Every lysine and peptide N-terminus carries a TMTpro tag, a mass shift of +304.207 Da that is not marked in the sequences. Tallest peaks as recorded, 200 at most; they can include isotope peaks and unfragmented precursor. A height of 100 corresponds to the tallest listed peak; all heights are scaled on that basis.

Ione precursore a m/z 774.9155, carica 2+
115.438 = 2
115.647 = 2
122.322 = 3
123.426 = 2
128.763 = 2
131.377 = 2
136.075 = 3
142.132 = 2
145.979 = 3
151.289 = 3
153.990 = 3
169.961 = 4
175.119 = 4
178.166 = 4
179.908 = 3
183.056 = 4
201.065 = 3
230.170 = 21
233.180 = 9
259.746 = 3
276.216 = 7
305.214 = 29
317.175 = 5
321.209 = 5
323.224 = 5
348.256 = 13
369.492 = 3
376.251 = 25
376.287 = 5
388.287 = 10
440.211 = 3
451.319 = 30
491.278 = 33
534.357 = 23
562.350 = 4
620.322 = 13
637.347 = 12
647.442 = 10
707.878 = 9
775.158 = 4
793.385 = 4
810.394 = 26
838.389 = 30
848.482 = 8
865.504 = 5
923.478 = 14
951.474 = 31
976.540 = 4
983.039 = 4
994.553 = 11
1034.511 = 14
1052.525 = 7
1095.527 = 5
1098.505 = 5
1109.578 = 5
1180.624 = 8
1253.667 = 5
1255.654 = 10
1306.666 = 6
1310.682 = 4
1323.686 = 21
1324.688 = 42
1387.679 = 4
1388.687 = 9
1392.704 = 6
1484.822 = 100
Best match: ADEW(diox)LM(ox)K
Posterior probability: 0.90
Modifications: dioxidation on W4 and oxidation on M6
Molecular formula: C56[13C]14H111N11[15N]4O21S
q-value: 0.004
Fragment annotation: 491.278 b(2); 951.474 b(5); 451.319 y(1); 838.389 b(4); 305.214 whole tag; 810.394 a(4); 376.251 b(1); 534.357 y(2)-64; 1034.511 b(6)-64; 923.478 a(5); 620.322 b(3); 348.256 a(1); 994.553 y(5)-64; 647.442 y(3)-64; 1109.578 y(6)-64; 1098.505 b(6); 865.504 y(4)-64

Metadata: This sample is of Mus musculus origin. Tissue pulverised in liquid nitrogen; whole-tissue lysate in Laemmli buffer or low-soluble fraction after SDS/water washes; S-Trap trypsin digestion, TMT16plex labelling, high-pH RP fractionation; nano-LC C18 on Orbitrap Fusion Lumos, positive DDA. Sample details: strain: C57BL/6J; genotype: wild type; mixed in run: ages 6, 15, 24 and 30 months. The peptides result from digestion with trypsin. Instrument | Orbitrap Fusion Lumos.